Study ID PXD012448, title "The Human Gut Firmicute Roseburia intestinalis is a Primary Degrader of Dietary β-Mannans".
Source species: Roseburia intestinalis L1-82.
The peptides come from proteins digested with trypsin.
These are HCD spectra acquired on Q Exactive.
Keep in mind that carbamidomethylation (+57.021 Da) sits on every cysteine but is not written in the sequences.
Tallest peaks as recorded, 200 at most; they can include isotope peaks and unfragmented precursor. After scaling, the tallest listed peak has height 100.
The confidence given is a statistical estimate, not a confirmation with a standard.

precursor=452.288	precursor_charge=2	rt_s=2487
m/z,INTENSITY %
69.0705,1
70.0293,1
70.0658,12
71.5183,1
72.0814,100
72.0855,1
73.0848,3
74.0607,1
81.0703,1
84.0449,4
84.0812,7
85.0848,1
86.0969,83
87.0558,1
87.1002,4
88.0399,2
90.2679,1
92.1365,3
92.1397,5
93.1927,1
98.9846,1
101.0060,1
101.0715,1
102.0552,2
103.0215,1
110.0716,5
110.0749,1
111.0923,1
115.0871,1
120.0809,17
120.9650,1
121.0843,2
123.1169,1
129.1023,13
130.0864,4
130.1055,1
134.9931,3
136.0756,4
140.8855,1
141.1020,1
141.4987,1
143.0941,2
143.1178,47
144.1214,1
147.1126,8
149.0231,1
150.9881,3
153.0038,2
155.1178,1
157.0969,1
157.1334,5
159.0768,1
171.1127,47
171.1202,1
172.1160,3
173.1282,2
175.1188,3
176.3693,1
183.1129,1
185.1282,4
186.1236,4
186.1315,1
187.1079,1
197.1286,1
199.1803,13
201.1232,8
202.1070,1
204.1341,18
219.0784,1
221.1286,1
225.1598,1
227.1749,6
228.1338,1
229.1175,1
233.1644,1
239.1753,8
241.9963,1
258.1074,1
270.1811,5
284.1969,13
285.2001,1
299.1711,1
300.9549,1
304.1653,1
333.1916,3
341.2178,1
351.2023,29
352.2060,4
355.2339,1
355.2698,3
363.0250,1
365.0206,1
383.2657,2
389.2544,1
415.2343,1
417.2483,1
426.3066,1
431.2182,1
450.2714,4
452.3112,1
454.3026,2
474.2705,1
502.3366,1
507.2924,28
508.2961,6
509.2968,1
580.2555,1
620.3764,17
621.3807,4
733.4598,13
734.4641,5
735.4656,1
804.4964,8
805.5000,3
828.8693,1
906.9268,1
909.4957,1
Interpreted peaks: y1 = 147.1126, y2 = 204.1341, y3 = 351.2023, y4 = 450.2714, y5 = 507.2924, y6 = 620.3764, y7 = 733.4598, y8 = 804.4964, b2 = 171.1127, b3 = 284.1969, b5 = 454.3026, y1-18 = 129.1023, y1-17 = 130.0864, y2-18 = 186.1236, y2-17 = 187.1079, y3-18 = 333.1916, a2 = 143.1178, a5 = 426.3066, GV internal = 157.0969, AL-28 internal = 157.1334, AL internal = 185.1282, LL-28 internal = 199.1803, LL internal = 227.1749, LGV internal = 270.1811, GVF internal = 304.1653, ALLG internal = 355.2339, LLGV internal = 383.2657, LGVF internal = 417.2483, imm(V) = 72.0814, imm(K-17) = 84.0812, imm(L/I) = 86.0969, imm(F) = 120.0809, imm(V) iso1 = 73.0848, imm(K-17) iso1 = 85.0848, imm(L/I) iso1 = 87.1002, imm(F) iso1 = 121.0843, y1-18 iso1 = 130.1055, a2 iso1 = 144.1214, b2 iso1 = 172.1160, AL internal iso1 = 186.1315, b3 iso1 = 285.2001, y3 iso1 = 352.2060, y5 iso1 = 508.2961, y5 iso2 = 509.2968, y6 iso1 = 621.3807, y7 iso1 = 734.4641, y7 iso2 = 735.4656, y8 iso1 = 805.5000
Ranking:
* VALLGVFGK (prob. 99%)
Calculated mass: 902.5589 Da; Intensity explained: 83%; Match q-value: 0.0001; Source protein: 5'-nucleotidase, C-terminal domain protein (yfkN_1, C7G5V8); Location: 200-208; Protein's organism: Roseburia intestinalis; Measured neutral mass: 902.561 Da